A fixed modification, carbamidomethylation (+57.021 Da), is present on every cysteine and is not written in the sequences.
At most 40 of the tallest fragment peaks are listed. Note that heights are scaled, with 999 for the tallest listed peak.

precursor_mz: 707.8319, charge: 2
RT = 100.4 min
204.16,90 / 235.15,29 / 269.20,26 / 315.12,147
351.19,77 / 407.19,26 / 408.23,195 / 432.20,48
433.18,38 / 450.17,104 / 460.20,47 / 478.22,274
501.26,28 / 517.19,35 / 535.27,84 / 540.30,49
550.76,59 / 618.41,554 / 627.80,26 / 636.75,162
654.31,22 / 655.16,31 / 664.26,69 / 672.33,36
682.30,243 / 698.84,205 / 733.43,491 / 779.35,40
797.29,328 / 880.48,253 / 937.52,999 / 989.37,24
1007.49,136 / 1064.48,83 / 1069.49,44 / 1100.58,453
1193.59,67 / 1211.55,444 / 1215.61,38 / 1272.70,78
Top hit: AAGDYGFDPLGFGK (99%)
Mods: none; Chemical formula: C66H91N15O20; Calculated monoisotopic mass: 1413.6565 Da; Precursor error: -5.1 ppm; Share of listed intensity explained: 95%; Backbone bonds with an ion: 11 of 13; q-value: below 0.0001; Measured neutral mass: 1413.649 Da; Stretches of unproven order: P9-L10, G13-K14
Ions assigned: y(9) at 937.52 | y(6) at 618.41 | y(7) at 733.43 | y(10) at 1100.58 | b(12) at 1211.55 | b(8) at 797.29 | b(5) at 478.22 | y(8) at 880.48 | b(7) at 682.30 | precursor-H2O++ at 698.84 | y(4) at 408.23 | y(12)++ at 636.75 | b(4) at 315.12 | b(10) at 1007.49 | a(5) at 450.17 | y(2) at 204.16 | b(6) at 535.27 | b(11) at 1064.48 | y(12) at 1272.70 | y(3) at 351.19 | b(7)-H2O at 664.26 | b(12)-H2O at 1193.59 | y(10)++ at 550.76 | b(5)-H2O at 460.20 | b(8)-H2O at 779.35 | y(11) at 1215.61 | y(13)++ at 672.33 | b(6)-H2O at 517.19 | y(12)-H2O++ at 627.80 | b(10)-H2O at 989.37 | a(7) at 654.31

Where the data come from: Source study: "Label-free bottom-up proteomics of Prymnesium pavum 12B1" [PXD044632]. Material from Prymnesium parvum was analysed. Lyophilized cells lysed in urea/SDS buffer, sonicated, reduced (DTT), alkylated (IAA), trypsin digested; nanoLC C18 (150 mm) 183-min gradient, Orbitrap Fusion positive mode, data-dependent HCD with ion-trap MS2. Experimental condition: strain: 12B1; material: lyophilized cell pellet; extract: tryptic peptides (urea/SDS lysate). enzyme=trypsin. Fragmentation was carried out by CID, with Orbitrap Fusion as the instrument. Low-resolution MS/MS; allow 0.5 m/z on fragment masses.